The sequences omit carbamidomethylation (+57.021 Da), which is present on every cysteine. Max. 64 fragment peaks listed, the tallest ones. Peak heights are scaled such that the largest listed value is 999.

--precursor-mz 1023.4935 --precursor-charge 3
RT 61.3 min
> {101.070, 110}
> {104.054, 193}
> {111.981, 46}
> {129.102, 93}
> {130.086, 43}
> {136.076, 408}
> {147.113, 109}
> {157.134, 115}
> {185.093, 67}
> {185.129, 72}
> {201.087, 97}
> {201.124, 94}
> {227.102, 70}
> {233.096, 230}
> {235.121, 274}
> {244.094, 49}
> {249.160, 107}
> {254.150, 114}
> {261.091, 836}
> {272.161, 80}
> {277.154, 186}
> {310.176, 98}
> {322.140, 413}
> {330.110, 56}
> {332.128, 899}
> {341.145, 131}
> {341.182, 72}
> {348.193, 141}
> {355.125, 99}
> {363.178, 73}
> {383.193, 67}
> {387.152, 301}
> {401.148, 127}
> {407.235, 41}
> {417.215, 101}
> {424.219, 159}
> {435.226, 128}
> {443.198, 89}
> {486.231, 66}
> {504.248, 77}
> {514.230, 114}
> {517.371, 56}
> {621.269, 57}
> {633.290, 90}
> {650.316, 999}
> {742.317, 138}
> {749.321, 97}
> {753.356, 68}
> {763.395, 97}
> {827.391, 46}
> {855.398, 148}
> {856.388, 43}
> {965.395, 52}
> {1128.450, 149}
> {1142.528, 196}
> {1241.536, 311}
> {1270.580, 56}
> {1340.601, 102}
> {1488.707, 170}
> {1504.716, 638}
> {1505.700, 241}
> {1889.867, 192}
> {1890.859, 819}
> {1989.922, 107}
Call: MEALSLSAYLVPSSDPHQSEYLPENYK
Est. probability: 0.90
PTMs: none | Monoisotopic mass: 3067.4485 Da | Matched intensity: 78% | Bond coverage: 12 of 26 | Protein: Peptidase, M24 (TPE_1651, S6A0D7) | Precursor neutral mass: 3067.459 Da | Residues whose order the peaks leave open: M1-E2, L4-L10, P12-D15, P16-H17, S19-Y21, P23-E24
Peak identities:
  147.113 y1
  310.176 y2
  424.219 y3
  650.316 y5
  763.395 y6
  1142.528 y9
  1270.580 y10
  1504.716 y12
  1890.859 y16
  1989.922 y17
  261.091 b2
  332.128 b3
  129.102 y1-H2O
  130.086 y1-NH3
  633.290 y5-NH3
  514.230 b5-H2O
  233.096 a2
  157.134 internal AL-CO
  185.093 internal PS
  185.129 internal AL
  201.087 internal EA
  201.124 internal LS
  227.102 internal PE
  235.121 internal PH
  244.094 internal EN
  249.160 internal YL-CO
  254.150 internal ALS-H2O
  272.161 internal ALS
  277.154 internal YL
  322.140 internal SAY
  341.145 internal PEN
  348.193 internal AYL
  363.178 internal PHQ
  387.152 internal PSSD
  435.226 internal LSAY
  742.317 internal PHQSEY
  101.070 imm. Q
  104.054 imm. M
  136.076 imm. Y

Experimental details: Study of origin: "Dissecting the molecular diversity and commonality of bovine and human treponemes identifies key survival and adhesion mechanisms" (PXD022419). Conditions of this sample: organism: Treponema pedis; material: cell pellet. The protease here was trypsin. These spectra were measured on Q Exactive.